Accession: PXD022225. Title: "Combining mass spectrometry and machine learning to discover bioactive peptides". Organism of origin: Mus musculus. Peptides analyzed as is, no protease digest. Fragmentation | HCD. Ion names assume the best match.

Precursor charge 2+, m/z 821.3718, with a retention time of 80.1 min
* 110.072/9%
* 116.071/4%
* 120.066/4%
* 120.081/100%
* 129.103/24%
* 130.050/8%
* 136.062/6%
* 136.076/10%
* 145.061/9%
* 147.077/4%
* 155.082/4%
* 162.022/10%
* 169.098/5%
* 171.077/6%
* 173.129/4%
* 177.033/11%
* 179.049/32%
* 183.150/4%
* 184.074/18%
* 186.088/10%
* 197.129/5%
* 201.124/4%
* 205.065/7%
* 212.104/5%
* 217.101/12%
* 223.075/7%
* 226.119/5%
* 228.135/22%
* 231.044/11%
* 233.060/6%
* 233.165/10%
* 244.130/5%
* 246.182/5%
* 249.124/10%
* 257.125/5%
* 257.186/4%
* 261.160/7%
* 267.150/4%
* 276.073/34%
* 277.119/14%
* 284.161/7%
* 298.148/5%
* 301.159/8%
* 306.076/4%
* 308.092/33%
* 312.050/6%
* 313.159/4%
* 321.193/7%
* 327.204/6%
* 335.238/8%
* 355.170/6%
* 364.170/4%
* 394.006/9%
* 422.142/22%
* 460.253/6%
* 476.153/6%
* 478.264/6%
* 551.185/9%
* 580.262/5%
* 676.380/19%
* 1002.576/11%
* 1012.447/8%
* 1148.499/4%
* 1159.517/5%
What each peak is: [(120.066, "y1"), (223.075, "y2"), (186.088, "b2"), (257.125, "b3"), (1012.447, "b11"), (1159.517, "b12"), (205.065, "y2-H2O"), (226.119, "int AGP"), (364.170, "int FIC"), (120.081, "immonium F")]
Possible identities:
* ANAGPNTNGSQFFICT (highly likely)
Modified residues: none; Matched intensity: 23%; Cleavages seen: 6 of 15; Order not fixed by the main ion series: A1-N2, G4-Q11, F13-I14